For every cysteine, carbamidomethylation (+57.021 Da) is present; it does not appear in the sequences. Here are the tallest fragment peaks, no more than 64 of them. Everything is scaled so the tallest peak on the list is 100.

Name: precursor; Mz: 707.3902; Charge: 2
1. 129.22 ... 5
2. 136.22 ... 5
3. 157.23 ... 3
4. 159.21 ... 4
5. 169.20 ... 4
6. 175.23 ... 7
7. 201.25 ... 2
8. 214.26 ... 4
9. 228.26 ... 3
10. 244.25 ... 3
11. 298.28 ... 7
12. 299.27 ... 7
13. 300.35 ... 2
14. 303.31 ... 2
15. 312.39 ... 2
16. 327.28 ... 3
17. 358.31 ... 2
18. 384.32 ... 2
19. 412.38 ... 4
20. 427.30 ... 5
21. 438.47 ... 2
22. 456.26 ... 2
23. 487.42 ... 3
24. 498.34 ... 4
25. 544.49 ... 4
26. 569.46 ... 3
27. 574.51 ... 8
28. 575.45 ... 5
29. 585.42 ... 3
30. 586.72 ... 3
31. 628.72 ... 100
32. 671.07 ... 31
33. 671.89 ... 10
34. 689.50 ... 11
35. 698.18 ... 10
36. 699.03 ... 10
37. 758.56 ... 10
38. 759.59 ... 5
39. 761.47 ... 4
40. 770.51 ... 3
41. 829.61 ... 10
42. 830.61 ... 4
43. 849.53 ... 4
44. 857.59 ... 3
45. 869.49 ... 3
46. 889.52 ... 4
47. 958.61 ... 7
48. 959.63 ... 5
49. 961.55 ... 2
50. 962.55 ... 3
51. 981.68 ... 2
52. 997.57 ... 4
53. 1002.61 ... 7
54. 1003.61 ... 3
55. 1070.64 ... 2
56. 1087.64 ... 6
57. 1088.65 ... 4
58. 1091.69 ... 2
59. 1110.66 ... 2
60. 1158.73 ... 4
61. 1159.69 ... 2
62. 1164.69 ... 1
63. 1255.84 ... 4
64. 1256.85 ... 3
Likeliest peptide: SAPAEEAAISALKR
Confidence: 99%
Modified residues: none
Calculated monoisotopic mass: 1412.7623 Da
Intensity explained: 56%
Backbone bonds with an ion: 10 of 13
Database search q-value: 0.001
Stretches of unproven order: S1-A2, A8-I9, A11-L12
Ions assigned: y1 = 175.23, y2 = 303.31, y4 = 487.42, y5 = 574.51, y7 = 758.56, y8 = 829.61, y9 = 958.61, y10 = 1087.64, y10^2+ = 544.49, y11 = 1158.73, y12 = 1255.84, y12^2+ = 628.72, b2 = 159.21, b4 = 327.28, b5 = 456.26, b6 = 585.42, y1-H2O = 157.23, y10-NH3 = 1070.64, a3 = 228.26, a4 = 299.27, precursor-H2O^2+ = 698.18, y7 isotope = 759.59, y8 isotope = 830.61, y9 isotope = 959.63, y10 isotope = 1088.65, y11 isotope = 1159.69, y12 isotope = 1256.85

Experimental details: The specimen is from Arabidopsis thaliana. Digestion protease: trypsin. Note that the instrument was Orbitrap Fusion. The fragment scans are low resolution (about ±0.5 m/z).